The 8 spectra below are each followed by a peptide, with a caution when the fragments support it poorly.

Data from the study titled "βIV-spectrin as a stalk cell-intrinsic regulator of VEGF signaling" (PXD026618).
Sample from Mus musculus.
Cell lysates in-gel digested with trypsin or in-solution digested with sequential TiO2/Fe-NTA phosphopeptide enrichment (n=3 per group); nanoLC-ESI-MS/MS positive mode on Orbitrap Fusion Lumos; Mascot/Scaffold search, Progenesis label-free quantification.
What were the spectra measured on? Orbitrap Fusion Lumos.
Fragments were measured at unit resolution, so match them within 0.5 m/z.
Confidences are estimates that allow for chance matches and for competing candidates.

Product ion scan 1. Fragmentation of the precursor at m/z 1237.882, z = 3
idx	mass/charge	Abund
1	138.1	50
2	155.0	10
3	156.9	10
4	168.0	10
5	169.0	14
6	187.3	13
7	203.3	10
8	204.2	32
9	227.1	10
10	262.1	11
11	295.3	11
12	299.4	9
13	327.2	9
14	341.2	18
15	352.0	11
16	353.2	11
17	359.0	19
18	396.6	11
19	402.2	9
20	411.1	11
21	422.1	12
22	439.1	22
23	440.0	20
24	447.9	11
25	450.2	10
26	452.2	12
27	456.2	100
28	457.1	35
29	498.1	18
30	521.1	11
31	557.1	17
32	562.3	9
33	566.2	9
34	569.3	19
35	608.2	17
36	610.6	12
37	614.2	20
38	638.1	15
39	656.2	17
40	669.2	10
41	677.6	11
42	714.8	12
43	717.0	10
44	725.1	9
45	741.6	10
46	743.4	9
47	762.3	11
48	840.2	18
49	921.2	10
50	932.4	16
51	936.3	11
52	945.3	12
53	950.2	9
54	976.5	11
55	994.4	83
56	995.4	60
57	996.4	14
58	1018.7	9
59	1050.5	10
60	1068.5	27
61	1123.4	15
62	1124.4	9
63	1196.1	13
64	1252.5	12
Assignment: none found

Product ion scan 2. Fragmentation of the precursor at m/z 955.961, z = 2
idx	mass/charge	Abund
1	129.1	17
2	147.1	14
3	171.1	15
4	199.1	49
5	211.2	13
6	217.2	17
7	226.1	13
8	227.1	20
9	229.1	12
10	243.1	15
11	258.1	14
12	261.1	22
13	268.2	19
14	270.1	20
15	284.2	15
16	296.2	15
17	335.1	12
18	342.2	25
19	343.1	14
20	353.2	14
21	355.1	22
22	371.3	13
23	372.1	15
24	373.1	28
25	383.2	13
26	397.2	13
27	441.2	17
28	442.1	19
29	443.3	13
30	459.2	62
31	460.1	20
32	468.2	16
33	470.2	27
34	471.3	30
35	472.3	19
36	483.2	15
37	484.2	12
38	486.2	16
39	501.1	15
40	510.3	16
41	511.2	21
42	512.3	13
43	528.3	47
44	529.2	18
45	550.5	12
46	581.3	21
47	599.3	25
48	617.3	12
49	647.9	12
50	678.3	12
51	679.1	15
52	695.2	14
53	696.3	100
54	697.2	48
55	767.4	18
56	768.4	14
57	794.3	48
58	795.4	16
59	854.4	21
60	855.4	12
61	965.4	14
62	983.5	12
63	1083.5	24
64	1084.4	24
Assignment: ILDTSSLTQSAPAS(ph)PTNK (secure, 98%)
Share of listed intensity explained: 47% | Source protein: Regulatory-associated protein of mTOR (Rptor, Q8K4Q0) | Order not shown by the fragments: T4-S6, L7-A11, P12-S14, P15-T16
Ions assigned:
  696.3 y7-H3PO4
  459.2 y4
  199.1 a2
  794.3 y7
  528.3 y5-H3PO4
  342.2 b3
  599.3 y6-H3PO4 or b6-H2O
  1083.5 y11-H3PO4
  261.1 y2
  854.4 y9-H3PO4
  227.1 b2
  460.1 y4 13C
  442.1 y4-NH3
  529.2 y5-H3PO4 13C
  767.4 y8-H3PO4
  441.2 y4-H2O
  129.1 y1-H2O
  795.4 y7 13C
  147.1 y1
  855.4 y9-H3PO4 13C
  647.9 y12 2+
  617.3 b6

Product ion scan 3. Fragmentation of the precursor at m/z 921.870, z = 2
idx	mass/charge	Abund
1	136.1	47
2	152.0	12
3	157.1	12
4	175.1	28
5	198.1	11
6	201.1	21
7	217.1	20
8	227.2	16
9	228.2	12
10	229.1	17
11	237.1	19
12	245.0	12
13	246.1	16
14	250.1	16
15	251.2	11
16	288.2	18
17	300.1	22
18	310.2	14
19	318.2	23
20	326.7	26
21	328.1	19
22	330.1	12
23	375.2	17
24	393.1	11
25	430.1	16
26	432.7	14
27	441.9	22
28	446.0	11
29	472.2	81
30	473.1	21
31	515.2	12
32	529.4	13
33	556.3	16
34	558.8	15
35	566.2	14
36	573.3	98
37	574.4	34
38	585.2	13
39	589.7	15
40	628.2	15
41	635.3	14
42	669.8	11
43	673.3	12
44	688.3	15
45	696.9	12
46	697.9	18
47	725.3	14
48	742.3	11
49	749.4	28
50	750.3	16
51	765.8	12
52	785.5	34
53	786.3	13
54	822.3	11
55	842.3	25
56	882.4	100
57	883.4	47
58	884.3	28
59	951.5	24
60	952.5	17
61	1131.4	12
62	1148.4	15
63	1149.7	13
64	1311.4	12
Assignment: FS(ph)TYSQS(ph)PPDTPSLR (uncertain, 50%); alternatively FSTYS(ph)QS(ph)PPDTPSLR (outside chance, 20%); alternatively FST(ph)YSQS(ph)PPDTPSLR (outside chance, 15%); alternatively FS(ph)TYS(ph)QSPPDTPSLR (outside chance, 5%)
The doubt is over which residue is modified.
Source protein: Rho family-interacting cell polarization regulator 1 (Ripor1, Q68FE6)
Ions assigned for the leading candidate:
  882.4 y8
  573.3 y5
  472.2 y4
  136.1 Imm-Y
  883.4 y8 13C
  574.4 y5 13C
  785.5 y7
  175.1 y1
  951.5 y9-H3PO4
  318.2 b3-H3PO4
  441.9 y8 2+
  473.1 y4 13C
  217.1 b2-H3PO4
  288.2 y2
  952.5 y9-H3PO4 13C
  375.2 y3
  556.3 y5-NH3
  688.3 y6
  786.3 y7 13C
  157.1 y1-H2O

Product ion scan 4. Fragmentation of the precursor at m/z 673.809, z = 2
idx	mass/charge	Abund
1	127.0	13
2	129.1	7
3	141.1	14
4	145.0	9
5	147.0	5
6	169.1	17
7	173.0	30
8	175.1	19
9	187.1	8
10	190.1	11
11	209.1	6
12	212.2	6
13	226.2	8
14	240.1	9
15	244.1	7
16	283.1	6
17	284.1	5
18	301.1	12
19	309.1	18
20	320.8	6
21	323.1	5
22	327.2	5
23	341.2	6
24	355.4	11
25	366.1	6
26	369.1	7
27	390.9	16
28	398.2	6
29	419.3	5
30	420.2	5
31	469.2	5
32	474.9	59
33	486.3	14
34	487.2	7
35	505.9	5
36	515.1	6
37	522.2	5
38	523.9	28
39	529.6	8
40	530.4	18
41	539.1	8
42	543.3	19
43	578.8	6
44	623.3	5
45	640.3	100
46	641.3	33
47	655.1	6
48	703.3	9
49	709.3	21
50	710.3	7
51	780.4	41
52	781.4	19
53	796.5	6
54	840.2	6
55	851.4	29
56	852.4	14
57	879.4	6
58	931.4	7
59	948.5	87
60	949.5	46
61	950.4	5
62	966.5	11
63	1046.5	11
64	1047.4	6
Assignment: GDQPAAS(ph)PGPTLR (secure, 99%)
Share of listed intensity explained: 66% | Source protein: SH3 and multiple ankyrin repeat domains protein 3 (Shank3, Q4ACU6) | Order not shown by the fragments: G1-D2, A5-S7, P10-L12
Ions assigned:
  640.3 y6
  948.5 y10-H3PO4
  474.9 y10-H3PO4 2+
  780.4 y8-H3PO4
  641.3 y6 13C
  173.0 b2
  851.4 y9-H3PO4
  523.9 y10 2+
  709.3 y7-H3PO4
  175.1 y1
  543.3 y5
  781.4 y8-H3PO4 13C
  390.9 y8-H3PO4 2+
  486.3 y4
  852.4 y9-H3PO4 13C
  301.1 b3
  1046.5 y10
  355.4 y7-H3PO4 2+
  145.0 a2
  539.1 y11-H3PO4 2+
  931.4 y9-H2O
  710.3 y7-H3PO4 13C
  283.1 b3-H2O
  1047.4 y10 13C
  320.8 y6 2+
  398.2 b4
  623.3 y6-NH3
  522.2 b6-H2O

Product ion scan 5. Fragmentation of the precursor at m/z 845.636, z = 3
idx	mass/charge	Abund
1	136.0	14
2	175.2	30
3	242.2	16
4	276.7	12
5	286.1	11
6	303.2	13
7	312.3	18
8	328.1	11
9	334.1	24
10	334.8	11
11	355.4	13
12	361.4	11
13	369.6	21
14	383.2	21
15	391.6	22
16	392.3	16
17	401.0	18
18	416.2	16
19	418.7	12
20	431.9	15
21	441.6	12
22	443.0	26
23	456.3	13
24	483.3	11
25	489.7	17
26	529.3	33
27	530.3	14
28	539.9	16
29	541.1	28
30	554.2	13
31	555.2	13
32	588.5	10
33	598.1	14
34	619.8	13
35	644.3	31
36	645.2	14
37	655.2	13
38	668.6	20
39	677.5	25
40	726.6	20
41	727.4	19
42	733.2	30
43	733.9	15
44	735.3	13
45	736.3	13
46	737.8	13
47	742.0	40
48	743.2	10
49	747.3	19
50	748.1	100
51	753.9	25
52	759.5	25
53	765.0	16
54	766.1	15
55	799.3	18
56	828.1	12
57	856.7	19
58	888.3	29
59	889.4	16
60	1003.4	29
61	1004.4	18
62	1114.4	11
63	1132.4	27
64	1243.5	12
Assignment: RRTS(ph)S(ph)DDES(ph)EEDEDDLLQR (favoured, 75%); alternatively RRT(ph)SS(ph)DDES(ph)EEDEDDLLQR (outside chance, 20%)
The doubt is over which residue is modified.
Source protein: U3 small nucleolar RNA-associated protein 18 homolog (Utp18, Q5SSI6)
Ions assigned for the leading candidate:
  748.1 b5
  529.3 y4
  644.3 y5
  175.2 y1
  1003.4 y8
  888.3 y7
  1132.4 y9
  759.5 y6
  383.2 b6-H3PO4 2+
  1004.4 y8 13C
  489.7 b7 2+
  416.2 y3
  889.4 y7 13C
  242.2 b4-H3PO4 2+
  645.2 y5 13C
  530.3 y4 13C
  554.2 b8 2+
  303.2 y2
  286.1 y2-NH3
  483.3 b4-H3PO4
  588.5 b9-H3PO4 2+

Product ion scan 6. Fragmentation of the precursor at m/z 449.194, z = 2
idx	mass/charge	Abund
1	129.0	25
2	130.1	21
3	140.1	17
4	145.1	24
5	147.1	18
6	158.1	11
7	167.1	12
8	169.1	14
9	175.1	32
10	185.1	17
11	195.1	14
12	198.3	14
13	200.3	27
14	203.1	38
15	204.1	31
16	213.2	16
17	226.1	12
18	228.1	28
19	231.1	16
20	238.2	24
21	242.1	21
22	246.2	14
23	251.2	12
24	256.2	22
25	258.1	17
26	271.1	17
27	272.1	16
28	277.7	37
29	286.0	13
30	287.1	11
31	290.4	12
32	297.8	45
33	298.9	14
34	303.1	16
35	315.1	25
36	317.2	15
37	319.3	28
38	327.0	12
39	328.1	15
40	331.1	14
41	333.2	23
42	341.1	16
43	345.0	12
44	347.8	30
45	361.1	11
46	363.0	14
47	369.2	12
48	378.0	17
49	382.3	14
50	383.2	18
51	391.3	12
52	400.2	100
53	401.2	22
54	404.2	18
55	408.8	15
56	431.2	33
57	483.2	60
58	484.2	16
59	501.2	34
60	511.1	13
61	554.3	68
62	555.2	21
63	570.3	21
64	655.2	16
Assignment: SGTAT(ph)PQR (probable, 90%); alternatively SGT(ph)ATPQR (outside chance, 5%)
The doubt is over which residue is modified.
Share of listed intensity explained: 25% | Source protein: 5'-AMP-activated protein kinase catalytic subunit alpha-1 (Prkaa1, Q5EG47) | Order not shown by the fragments: S1-G2, T5-P6
Ions assigned for the leading candidate:
  554.3 y5-H3PO4
  483.2 y4-H3PO4
  277.7 y5-H3PO4 2+
  175.1 y1
  228.1 b3-H2O
  145.1 b2
  555.2 y5-H3PO4 13C
  303.1 y2
  484.2 y4-H3PO4 13C
  655.2 y6-H3PO4
  317.2 b4
  246.2 b3

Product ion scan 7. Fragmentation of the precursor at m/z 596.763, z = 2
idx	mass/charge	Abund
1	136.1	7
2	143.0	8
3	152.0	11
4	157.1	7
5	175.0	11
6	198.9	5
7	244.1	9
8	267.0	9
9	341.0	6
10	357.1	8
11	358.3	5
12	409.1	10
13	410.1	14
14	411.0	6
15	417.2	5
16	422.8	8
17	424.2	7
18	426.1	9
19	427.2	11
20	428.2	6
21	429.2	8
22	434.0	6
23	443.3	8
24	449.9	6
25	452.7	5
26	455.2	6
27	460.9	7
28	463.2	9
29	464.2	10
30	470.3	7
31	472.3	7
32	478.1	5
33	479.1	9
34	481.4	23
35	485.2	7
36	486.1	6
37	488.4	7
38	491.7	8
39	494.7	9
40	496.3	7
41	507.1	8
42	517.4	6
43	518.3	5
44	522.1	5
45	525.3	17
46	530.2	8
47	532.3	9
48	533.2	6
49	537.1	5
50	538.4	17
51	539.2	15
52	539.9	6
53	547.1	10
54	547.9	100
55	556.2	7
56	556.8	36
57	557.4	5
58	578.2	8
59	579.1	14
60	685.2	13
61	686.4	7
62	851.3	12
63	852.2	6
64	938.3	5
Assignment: RSPSPYYS(ph)R (favoured, 65%); alternatively RSPS(ph)PYYSR (outside chance, 30%)
The doubt is over which residue is modified.
Ions assigned for the leading candidate:
  547.9 precursor-H3PO4 2+
  525.3 b5
  410.1 b4-H2O
  851.3 b7 or y7-H3PO4
  175.0 y1
  244.1 b2 or y2-H3PO4
  507.1 b5-H2O
  157.1 y1-H2O
  136.1 Imm-Y
  938.3 y8-H3PO4

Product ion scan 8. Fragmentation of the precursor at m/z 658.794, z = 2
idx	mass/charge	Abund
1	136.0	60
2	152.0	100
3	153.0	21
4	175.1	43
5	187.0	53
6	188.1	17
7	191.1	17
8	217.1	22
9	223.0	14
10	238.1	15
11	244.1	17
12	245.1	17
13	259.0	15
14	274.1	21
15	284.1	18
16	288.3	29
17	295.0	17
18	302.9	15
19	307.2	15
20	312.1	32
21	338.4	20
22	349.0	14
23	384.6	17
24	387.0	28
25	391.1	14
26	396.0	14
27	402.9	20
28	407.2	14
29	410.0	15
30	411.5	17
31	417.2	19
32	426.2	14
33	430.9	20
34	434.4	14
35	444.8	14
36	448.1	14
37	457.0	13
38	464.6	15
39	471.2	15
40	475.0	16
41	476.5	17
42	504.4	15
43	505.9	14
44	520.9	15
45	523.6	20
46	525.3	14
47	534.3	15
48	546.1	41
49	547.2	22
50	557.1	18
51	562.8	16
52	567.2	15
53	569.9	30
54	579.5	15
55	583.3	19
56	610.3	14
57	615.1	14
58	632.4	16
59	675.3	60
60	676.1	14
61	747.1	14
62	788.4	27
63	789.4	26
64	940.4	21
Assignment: T(ph)LSM(ox)IEEEIR (favoured, 75%); alternatively TLS(ph)M(ox)IEEEIR (outside chance, 25%)
The doubt is over which residue is modified.
Source protein: PALM2-AKAP2 fusion protein (Pakap, O54931)
Ions assigned for the leading candidate:
  675.3 y5
  175.1 y1
  546.1 y4
  288.3 y2
  788.4 y6
  417.2 y3
  284.1 b3-H3PO4
  295.0 b2
  676.1 y5 13C